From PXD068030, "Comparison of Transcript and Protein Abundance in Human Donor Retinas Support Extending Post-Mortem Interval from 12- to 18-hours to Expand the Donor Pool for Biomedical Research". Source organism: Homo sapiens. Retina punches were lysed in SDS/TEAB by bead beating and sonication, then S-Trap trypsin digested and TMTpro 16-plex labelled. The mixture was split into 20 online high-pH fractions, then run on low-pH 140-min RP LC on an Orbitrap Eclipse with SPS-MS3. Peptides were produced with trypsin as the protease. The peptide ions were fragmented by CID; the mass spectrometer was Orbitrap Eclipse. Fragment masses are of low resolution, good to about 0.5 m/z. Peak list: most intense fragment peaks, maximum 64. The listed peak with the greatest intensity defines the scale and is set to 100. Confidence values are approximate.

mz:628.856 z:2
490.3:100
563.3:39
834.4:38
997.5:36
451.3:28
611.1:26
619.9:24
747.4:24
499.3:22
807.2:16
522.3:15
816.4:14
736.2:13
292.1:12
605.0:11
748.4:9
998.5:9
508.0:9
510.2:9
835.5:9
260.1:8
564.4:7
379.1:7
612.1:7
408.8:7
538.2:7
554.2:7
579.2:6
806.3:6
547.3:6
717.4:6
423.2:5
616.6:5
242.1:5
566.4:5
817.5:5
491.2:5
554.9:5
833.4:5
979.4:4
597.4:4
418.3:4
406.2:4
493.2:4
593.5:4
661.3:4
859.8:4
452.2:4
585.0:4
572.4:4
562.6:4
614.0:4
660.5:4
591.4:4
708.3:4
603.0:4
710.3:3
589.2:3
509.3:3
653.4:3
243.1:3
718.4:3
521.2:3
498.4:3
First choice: (tmtpro)-LESLSYQL
Chance of being right: 99%
Molecular formula: C51[13C]7H94N10[15N]2O18
Calculated monoisotopic mass: 1255.6985 Da
Matched intensity: 33%
Backbone bonds with an ion: 5 of 7
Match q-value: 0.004
From protein: Lamin-B2 (LMNB2, Q03252)
Protein positions: 314-321
Organism: Homo sapiens
Peptide ends: one end was not made by the enzyme
Stretches of unproven order: S3-L4, Q7-L8
Marked peaks: 260.1 [y2+], 423.2 [y3+], 510.2 [y4+], 710.3 [y6+], 418.3 [b1+], 547.3 [b2+], 747.4 [b4+], 834.4 [b5+], 997.5 [b6+], 242.1 [y2-H2O+], 406.2 [y3-NH3+], 493.2 [y4-NH3+], 816.4 [b5-H2O+], 979.4 [b6-H2O+], 619.9 [p-H2O++], 748.4 [b4+ isotope], 817.5 [b5-H2O+ isotope], 835.5 [b5+ isotope], 998.5 [b6+ isotope]